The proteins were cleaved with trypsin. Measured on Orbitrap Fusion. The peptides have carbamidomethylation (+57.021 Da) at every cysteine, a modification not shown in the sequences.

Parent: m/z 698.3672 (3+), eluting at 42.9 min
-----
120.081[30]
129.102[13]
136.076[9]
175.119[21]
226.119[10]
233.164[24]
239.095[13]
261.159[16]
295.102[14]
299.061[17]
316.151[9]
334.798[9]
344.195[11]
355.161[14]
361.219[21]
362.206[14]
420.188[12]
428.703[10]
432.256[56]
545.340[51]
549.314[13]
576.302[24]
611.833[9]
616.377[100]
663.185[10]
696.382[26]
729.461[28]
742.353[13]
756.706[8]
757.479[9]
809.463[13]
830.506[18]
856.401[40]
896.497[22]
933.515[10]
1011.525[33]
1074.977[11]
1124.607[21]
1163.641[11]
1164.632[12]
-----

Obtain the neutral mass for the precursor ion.
2092.080 Da, from (m/z − 1.00728) × 3.

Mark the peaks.
120.081: Imm-F, 175.119: y1, 316.151: internal LDS, 420.188: b8-NH3²⁺, 428.703: b8²⁺, 549.314: y4, 696.382: y5, 742.353: b7, 809.463: y6, 856.401: b8, 896.497: y7, 1011.525: y8, 1124.607: y9

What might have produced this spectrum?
{"CPKPTSANILDSLFNFIR": 0.99}

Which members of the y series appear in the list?
y1, y4, y5, y6, y7, y8 and y9.